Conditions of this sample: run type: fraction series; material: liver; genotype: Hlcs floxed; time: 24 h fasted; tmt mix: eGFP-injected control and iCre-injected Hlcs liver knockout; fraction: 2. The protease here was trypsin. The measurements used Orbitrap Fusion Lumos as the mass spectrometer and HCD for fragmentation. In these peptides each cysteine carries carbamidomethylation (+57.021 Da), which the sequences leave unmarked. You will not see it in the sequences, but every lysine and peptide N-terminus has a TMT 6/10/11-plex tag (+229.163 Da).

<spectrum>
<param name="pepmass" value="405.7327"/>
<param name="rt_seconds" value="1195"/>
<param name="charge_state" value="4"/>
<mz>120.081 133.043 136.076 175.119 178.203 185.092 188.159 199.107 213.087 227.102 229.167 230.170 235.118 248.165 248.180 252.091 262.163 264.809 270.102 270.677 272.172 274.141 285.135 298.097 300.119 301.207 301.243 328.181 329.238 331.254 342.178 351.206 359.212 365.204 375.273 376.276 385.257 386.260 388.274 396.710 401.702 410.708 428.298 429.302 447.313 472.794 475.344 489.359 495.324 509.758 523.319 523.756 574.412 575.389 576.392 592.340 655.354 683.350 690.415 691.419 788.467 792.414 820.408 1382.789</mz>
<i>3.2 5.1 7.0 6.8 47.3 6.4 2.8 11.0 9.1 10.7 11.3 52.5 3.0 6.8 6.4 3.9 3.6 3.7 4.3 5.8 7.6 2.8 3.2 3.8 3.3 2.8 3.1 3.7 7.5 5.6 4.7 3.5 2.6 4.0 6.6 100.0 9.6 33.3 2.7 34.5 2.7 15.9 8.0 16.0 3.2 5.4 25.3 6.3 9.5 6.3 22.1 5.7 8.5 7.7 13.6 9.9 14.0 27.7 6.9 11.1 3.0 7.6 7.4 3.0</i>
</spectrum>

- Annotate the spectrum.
  y1 +K (376.276), y2 +V (475.344), y3 +V (574.412), b1 +V (329.238), b2 +G (386.260), b3 +H (523.319), b3^2 (262.163), b4 +C (683.350), b4^2 (342.178), b5 +H (820.408), b5^2 (410.708), b5^3 (274.141), b7^2 +PE (523.756), b5-H2O^2 (401.702), a1 (301.243), a3 (495.324), a4 (655.354), a5 (792.414), C(cam) immonium (133.043), tag ion (230.170)

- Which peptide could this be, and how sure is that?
  #1 VGHCHPEVVK - high

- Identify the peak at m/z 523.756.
  At m/z 523.756: b7^2, corresponding to the first 7 residues (VGHCHPE), charge 2+.